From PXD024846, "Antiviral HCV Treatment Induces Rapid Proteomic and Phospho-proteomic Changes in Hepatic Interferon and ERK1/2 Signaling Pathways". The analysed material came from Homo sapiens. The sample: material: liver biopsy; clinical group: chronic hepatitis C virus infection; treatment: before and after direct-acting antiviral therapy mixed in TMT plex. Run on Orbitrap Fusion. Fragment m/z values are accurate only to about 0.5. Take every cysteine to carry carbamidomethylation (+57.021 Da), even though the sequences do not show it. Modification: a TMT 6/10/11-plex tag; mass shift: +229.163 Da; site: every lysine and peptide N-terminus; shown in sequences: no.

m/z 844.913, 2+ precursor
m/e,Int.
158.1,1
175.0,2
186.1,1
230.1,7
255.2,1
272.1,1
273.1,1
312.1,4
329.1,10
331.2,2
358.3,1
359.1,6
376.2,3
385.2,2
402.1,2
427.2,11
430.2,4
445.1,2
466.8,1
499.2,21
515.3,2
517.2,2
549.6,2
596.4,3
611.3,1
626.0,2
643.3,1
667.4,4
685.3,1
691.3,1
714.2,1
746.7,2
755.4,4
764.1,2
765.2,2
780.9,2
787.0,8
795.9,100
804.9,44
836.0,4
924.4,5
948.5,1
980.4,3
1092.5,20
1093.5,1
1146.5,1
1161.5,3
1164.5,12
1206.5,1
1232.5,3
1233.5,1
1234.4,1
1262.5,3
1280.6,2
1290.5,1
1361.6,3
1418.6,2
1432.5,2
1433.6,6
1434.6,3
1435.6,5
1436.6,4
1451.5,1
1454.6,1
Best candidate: EAS(ph)PAPLAQGEPGR
Probability correct: 0.98
Modified residues: phosphorylation on S3
Molecular formula: C66[13C]4H115N19[15N]O26P
Bond coverage: 8 of 13
Protein: PHD and RING finger domain-containing protein 1 (PHRF1, Q9P1Y6)
Order not shown by the fragments: P4-A5, P6-A8, G10-E11, P12-G13
Peak assignments: 795.9 prec-H3PO4^2+, 499.2 b3-H3PO4, 1092.5 y11, 329.1 y3, 359.1 b1, 924.4 y9, 430.2 b2, 312.1 y3-NH3, 836.0 prec-H2O^2+, 667.4 b5-H3PO4, 1161.5 y12-H3PO4, 1262.5 b11-H3PO4, 596.4 b4-H3PO4, 1232.5 y13-H3PO4, 331.2 a1, 175.0 y1, 515.3 y5, 1093.5 y11 13C, 643.3 y6, 948.5 b8-H3PO4, 1233.5 y13-H3PO4 13C